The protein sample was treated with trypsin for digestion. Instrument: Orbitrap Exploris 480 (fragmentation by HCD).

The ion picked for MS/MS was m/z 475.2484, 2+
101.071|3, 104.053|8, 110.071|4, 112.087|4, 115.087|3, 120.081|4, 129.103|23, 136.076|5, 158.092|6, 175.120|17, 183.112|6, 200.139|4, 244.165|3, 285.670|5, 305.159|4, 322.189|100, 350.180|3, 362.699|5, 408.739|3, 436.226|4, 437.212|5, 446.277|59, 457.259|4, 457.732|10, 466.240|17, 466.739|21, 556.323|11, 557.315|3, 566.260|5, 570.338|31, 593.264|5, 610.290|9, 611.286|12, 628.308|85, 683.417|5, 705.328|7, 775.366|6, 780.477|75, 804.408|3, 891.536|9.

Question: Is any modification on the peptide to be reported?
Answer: Modifications to report: none.

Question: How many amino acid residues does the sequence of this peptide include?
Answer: Its length is 7 residues.

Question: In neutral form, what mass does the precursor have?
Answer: Neutral mass = 2 × (m/z − 1.00728) = 948.482 Da.

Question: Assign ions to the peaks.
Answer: y1 = 175.120, y2 = 322.189, y3 = 437.212, y4 = 566.260, b5 = 628.308, b6 = 775.366, y1-NH3 = 158.092, y2-NH3 = 305.159, y5-NH3 = 705.328, y6-NH3 = 804.408, b5-H2O = 610.290, b5-NH3 = 611.286, a1 = 101.071, a2 = 200.139, parent-H2O++ = 466.240, parent-NH3++ = 466.739, immonium R-NH3 = 112.087, immonium F = 120.081

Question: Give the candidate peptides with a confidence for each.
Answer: QVREDFR (near certain, 98%)

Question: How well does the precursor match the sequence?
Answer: +4.8 ppm, based on a calculated m/z of 475.2461.

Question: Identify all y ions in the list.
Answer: y1, y2, y3 and y4.